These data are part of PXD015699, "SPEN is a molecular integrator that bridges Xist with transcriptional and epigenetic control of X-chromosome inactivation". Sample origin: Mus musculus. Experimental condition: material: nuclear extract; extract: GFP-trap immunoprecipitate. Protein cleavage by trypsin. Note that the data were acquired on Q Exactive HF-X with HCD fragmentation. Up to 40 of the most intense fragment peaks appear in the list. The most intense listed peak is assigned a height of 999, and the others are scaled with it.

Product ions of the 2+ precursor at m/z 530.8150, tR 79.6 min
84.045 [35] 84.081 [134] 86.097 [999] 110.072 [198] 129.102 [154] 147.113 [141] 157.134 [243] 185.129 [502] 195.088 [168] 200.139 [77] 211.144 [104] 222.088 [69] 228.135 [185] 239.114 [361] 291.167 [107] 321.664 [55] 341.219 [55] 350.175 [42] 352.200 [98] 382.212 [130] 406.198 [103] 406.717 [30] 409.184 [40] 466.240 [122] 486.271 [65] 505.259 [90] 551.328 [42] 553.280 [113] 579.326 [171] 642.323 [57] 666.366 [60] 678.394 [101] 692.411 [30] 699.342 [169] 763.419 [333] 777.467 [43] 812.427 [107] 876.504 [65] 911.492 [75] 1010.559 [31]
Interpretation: LALPLFGAMK
Confidence: confident, 99%
Mods: none
Elemental formula: C51H85N11O11S
Theoretical neutral mass: 1059.6151 Da
Precursor error: +0.4 ppm
Explained intensity: 53%
Cleavages seen: 5 of 9
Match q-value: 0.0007
Source protein: Solute carrier family 4 (anion exchanger), member 1, adaptor protein (Slc4a1ap, E9PX68)
Organism: Mus musculus
Assigned peaks: {"147.113": "y1+", "553.280": "y5+", "666.366": "y6+", "763.419": "y7+", "382.212": "y7++", "876.504": "y8+", "185.129": "b2+", "129.102": "y1-H2O+", "157.134": "a2+", "211.144": "LP internal", "486.271": "PLFGA internal", "84.081": "immonium K-NH3", "86.097": "immonium L/I"}